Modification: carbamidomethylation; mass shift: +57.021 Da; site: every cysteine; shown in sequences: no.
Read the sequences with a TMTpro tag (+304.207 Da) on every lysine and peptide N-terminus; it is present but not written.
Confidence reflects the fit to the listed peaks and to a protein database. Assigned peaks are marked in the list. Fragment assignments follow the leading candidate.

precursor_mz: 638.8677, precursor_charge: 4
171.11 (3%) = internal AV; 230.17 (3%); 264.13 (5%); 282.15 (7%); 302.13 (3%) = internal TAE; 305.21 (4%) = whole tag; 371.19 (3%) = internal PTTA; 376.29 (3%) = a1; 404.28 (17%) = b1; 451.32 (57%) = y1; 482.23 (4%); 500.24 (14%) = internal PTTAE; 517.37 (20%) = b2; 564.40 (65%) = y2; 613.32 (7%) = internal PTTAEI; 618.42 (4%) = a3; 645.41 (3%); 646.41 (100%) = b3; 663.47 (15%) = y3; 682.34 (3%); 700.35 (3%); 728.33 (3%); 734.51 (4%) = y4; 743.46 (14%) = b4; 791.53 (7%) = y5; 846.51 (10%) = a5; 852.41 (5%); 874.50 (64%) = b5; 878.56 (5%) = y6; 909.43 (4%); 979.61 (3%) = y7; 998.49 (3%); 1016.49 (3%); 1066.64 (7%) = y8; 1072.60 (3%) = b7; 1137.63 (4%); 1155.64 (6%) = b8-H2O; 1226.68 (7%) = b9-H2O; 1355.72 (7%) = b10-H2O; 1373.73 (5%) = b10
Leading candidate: VLEPMPTTAEISTSGAVLK, probability 0.99
Calculated mass: 2551.4428 Da
Mass error: -0.4 ppm
Explained intensity: 90%
Bonds covered: 15 of 18
From protein: Contactin-1 (Cntn1, Q63198)

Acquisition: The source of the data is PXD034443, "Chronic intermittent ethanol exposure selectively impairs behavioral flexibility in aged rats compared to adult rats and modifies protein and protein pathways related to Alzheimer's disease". Derived from Rattus norvegicus. Digestion: trypsin. Instrument of acquisition: Q Exactive HF.